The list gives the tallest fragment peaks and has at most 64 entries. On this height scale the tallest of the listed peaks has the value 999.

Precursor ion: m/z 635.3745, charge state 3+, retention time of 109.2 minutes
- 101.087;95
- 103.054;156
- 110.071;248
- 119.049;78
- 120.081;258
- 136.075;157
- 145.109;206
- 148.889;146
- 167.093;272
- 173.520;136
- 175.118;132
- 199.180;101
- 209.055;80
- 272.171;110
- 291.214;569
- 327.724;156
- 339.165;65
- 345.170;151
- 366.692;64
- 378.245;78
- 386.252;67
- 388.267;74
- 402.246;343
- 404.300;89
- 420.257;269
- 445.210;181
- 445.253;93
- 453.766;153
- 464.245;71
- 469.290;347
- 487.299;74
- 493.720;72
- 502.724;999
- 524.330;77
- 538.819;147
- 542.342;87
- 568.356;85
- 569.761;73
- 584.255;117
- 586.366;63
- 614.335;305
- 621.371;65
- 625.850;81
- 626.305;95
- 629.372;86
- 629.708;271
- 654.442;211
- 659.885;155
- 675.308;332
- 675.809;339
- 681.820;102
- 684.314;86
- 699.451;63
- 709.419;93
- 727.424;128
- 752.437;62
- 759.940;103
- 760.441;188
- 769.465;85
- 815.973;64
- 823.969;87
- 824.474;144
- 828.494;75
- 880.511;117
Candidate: (+144.10)-LQTVLEAVHDLLRPR 0.99
Modified residues: an iTRAQ 4-plex tag on the N-terminus
Molecular formula: C82[13C]3H146N25[15N]O23
Calculated monoisotopic mass: 1903.1125 Da
Explained intensity: 36%
Bond coverage: 11 of 14
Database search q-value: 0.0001
From protein: Beta-parvin (PARVB, Q9HBI1)
Neutral mass: 1903.102 Da
Order not shown by the fragments: A7-V8, L11-R13
Peak annotations:
b3-H2O: 469.290
prec-NH3^3+: 629.708
imm(H): 110.071
y5: 654.442
whole tag: 145.109
y13^2+ 13C: 760.441
y5^2+: 327.724
y11^2+: 659.885
y7^2+: 453.766
y9^2+: 538.819
y14^2+ 13C: 824.474
y1: 175.118
y2: 272.171
y13^2+: 759.940
y12^2+: 709.419
y7-NH3^2+: 445.253
y14^2+: 823.969
prec-H2O^3+: 629.372
b4-H2O: 568.356
y6: 769.465
b10^2+: 625.850
y4-NH3: 524.330
b6: 828.494
b3: 487.299
b2: 386.252
b5: 699.451
b4: 586.366
y6-NH3: 752.437

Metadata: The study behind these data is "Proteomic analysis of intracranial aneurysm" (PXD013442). This one is from Homo sapiens. Experimental condition: material: brain vessel tissue; groups in itraq mix: control and three intracranial aneurysm subgroups (pooled). Peptides were produced with trypsin as the protease. Mass spectrometer LTQ Orbitrap, fragmentation HCD.